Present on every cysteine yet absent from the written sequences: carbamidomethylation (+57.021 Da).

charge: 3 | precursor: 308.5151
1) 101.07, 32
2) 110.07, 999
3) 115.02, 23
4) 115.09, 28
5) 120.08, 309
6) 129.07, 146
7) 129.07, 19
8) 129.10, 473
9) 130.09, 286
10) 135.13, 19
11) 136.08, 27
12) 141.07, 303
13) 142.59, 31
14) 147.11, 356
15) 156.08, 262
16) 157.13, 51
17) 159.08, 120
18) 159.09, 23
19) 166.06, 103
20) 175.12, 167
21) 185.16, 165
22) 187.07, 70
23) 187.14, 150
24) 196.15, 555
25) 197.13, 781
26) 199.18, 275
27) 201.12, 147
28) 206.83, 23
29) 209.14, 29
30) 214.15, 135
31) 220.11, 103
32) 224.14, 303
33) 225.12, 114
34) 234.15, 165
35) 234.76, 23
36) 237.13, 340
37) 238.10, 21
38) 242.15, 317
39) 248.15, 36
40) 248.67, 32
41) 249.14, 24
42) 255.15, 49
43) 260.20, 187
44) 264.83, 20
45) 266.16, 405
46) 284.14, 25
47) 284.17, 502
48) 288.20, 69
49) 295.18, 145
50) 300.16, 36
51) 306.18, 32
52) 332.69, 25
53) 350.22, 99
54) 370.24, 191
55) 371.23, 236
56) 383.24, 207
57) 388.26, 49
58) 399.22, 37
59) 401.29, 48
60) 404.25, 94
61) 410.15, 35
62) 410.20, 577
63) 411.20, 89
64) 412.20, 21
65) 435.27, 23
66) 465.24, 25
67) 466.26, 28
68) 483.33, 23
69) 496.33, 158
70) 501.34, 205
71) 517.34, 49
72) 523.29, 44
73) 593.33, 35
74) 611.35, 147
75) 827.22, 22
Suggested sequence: QLADLVHK [0.99]
Formula: C41H70N12O12 | Precursor error: -0.2 ppm | Source protein: Glycine cleavage system P protein (NCU02475, Q7SG89) | Organism: Neurospora crassa | Precursor neutral mass: 922.523 Da
Ion assignments:
147.11,y1
284.17,y2
142.59,y2++
383.24,y3
496.33,y4
248.67,y4++
611.35,y5
306.18,y5++
242.15,b2
129.10,y1-H2O
130.09,y1-NH3
266.16,y2-H2O
332.69,y6-H2O++
224.14,b2-H2O
225.12,b2-NH3
295.18,b3-H2O
410.20,b4-H2O
523.29,b5-H2O
101.07,a1
214.15,a2
300.16,internal LAD
350.22,internal LVH
465.24,internal DLVH
110.07,H immonium

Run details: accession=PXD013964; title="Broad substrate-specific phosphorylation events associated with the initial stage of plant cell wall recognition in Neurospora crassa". Species: Neurospora crassa. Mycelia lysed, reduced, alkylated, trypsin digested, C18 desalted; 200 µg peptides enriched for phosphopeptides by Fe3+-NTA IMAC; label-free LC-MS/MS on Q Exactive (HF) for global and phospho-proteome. Recorded for this sample: strain: FGSC 2489; genotype: wild type; medium: Vogel's salts, pre-grown on 2% sucrose; treatment: D-xylose; dose: 2 mM; time: 2 minute. The protease used was trypsin.